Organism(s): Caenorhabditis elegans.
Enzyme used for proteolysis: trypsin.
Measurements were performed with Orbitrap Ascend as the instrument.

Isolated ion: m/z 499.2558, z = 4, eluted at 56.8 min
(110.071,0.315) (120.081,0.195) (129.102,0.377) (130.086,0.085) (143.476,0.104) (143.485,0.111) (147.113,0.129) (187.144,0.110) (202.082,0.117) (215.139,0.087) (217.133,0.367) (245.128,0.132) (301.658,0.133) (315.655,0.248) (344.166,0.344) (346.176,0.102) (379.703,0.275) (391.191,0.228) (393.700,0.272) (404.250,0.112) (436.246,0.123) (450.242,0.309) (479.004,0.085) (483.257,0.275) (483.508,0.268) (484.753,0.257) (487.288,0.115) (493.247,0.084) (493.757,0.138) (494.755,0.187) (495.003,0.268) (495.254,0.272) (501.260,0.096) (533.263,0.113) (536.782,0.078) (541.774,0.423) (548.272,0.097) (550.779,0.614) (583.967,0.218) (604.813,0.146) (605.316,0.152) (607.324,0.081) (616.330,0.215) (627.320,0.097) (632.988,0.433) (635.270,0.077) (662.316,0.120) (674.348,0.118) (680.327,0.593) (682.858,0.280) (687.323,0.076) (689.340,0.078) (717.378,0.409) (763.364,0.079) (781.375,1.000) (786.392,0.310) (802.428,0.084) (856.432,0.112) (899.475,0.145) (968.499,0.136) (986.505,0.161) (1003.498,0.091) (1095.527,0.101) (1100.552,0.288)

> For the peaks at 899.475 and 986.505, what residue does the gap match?
The match is serine (S): gap 87.030, residue mass 87.032.

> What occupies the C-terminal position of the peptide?
Lysine, written K.

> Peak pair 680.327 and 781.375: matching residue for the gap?
The gap comes to 101.048. The residue that fits is threonine (T), residue mass 101.048.

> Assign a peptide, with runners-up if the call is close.
PFTFHGVISNITEM(ox)KEK (prob. 0.99)

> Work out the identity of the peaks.
imm H 110.071, imm F 120.081, y1-H2O 129.102, y1-NH3 130.086, y1 147.113, internal-IT-CO 187.144, internal-SN 202.082, internal-IT 215.139, a2 217.133, b2 245.128, b5 2+ 315.655, b6 2+ 344.166, b3 346.176, y6 2+ 391.191, b7 2+ 393.700, y3 404.250, b8 2+ 450.242, parent-CH4SO 4+ 483.257, parent-CH4SO 4+ M+1 483.508, b9-H2O 2+ 484.753, y4-CH4SO 487.288, b4 493.247, b9 2+ 493.757, parent-H2O 4+ 494.755, parent-NH3 4+ 495.003, parent-NH3 4+ M+1 495.254, y13 3+ 501.260, b10-H2O 2+ 541.774, y9 2+ 548.272, b10 2+ 550.779, y15 3+ 583.967, y10 2+ 604.813, y10 2+ M+1 605.316, b11 2+ 607.324, y5-CH4SO 616.330, y16 3+ 632.988, y5-H2O 662.316, y12-NH3 2+ 674.348, y5 680.327, y12 2+ 682.858, b6 687.323, y6-CH4SO 717.378, y6-H2O 763.364, y6 781.375, b7 786.392, b8 899.475, b9-H2O 968.499, b9 986.505, y9 1095.527, b10 1100.552

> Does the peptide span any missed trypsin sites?
n = 1; after K15.

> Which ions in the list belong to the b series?
b2, b3, b4, b5, b6, b7, b8, b9, b10 and b11.

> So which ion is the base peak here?
Identity of m/z 781.375: y6 - the last 6 residues (TEMKEK), charge 1+.